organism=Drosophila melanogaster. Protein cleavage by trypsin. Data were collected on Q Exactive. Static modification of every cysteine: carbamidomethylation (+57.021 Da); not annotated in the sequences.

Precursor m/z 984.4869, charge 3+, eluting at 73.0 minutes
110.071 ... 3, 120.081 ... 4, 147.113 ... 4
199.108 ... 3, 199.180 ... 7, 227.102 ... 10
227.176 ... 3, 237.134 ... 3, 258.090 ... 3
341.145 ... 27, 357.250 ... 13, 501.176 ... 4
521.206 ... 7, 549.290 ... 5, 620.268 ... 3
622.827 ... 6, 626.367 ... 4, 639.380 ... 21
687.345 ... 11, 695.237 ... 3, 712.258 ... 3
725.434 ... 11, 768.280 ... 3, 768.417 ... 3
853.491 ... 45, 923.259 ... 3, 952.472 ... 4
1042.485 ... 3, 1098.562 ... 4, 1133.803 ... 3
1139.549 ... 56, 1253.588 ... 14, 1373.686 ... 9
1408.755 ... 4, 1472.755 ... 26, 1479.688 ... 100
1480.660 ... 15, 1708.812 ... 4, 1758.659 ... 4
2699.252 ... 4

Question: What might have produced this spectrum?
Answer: LLYVHVQPM[Oxidation]FEVPENPCNEPANPIK, 99%

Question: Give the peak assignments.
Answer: 147.11 = y1, 357.25 = y3, 639.38 = y6, 768.42 = y7, 1042.49 = y9, 1139.55 = y10, 1253.59 = y11, 1479.69 = y13, 227.18 = b2, 626.37 = b5, 725.43 = b6, 853.49 = b7, 549.29 = b9²⁺, 622.83 = b10²⁺, 1373.69 = b11, 687.35 = b11²⁺, 1472.76 = b12, 1408.76 = b12-CH4SO, 199.18 = a2, 199.11 = int. PE-CO, 227.10 = int. PE, 237.13 = int. VH, 258.09 = int. PC, 341.15 = int. PEN, 501.18 = int. ENPC, 521.21 = int. PM[Oxidation]FE, 110.07 = imm(H), 120.08 = imm(F)

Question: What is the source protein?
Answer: AT04656p (CG3942, Q8T4C2), residues 189 to 213; the same sequence is also encoded elsewhere (other genes: 1).

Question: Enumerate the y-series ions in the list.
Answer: y1, y3, y6, y7, y9, y10, y11 and y13.